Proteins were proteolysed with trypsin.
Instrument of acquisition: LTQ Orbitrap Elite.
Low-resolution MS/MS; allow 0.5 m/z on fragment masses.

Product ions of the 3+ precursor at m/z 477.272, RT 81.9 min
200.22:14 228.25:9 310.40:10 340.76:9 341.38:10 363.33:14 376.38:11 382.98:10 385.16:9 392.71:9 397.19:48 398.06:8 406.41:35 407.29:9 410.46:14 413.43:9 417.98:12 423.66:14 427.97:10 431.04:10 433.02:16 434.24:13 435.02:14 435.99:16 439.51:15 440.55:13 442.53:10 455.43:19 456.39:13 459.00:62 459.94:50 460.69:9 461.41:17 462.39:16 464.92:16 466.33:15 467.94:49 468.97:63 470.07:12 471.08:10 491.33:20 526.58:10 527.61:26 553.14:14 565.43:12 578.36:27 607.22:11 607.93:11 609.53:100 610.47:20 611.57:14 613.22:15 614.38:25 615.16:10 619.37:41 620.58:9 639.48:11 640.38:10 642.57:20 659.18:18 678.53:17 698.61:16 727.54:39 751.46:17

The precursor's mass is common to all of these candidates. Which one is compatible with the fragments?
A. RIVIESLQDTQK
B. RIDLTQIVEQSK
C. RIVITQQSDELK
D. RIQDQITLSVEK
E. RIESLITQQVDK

Which one? A, RIVIESLQDTQK. b and y ions that find a matching peak: 12 for A, 6 for B, 1 for C, 5 for D and 4 for E.

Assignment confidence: 90%
Fragment assignments: y3 (376.38), b7++ (406.41), y7++ (410.46), y4 (491.33), b10++ (578.36), y5 (619.37), b11++ (642.57), b6 (698.61)